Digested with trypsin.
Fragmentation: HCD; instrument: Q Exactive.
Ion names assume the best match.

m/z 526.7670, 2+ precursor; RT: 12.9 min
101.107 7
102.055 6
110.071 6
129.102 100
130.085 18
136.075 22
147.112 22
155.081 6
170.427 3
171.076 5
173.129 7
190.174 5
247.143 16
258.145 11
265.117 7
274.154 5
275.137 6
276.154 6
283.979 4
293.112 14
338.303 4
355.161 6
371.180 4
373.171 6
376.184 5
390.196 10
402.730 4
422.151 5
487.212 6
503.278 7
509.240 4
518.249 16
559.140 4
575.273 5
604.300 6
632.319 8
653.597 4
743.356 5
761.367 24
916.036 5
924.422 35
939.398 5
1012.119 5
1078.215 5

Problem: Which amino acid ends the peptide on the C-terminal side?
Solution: Residue: lysine (K).

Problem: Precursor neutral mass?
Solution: Multiplying (m/z − 1.00728) by 2 gives a neutral mass of 1051.519 Da.

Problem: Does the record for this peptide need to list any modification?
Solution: No modifications to list.

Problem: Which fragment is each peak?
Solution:
147.112	y1
276.154	y2
390.196	y3
503.278	y4
632.319	y5
761.367	y6
924.422	y7
129.102	y1-18
130.085	y1-17
258.145	y2-18
373.171	y3-17
743.356	y6-18
274.154	b2-18
275.137	b2-17
101.107	a1
518.249	p-17^2+
265.117	YE-28 internal
293.112	YE internal
422.151	YEE internal
102.055	imm E
136.075	imm Y

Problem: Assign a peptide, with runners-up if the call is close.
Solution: KYEELNEK
Match confidence: 99%

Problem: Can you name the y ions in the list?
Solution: y1, y2, y3, y4, y5, y6 and y7.

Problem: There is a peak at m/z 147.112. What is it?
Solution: m/z 147.112: y1, the last residue (K), charge 1+.

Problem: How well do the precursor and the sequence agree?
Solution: Theoretical m/z = 526.7666, thus error = +0.8 ppm.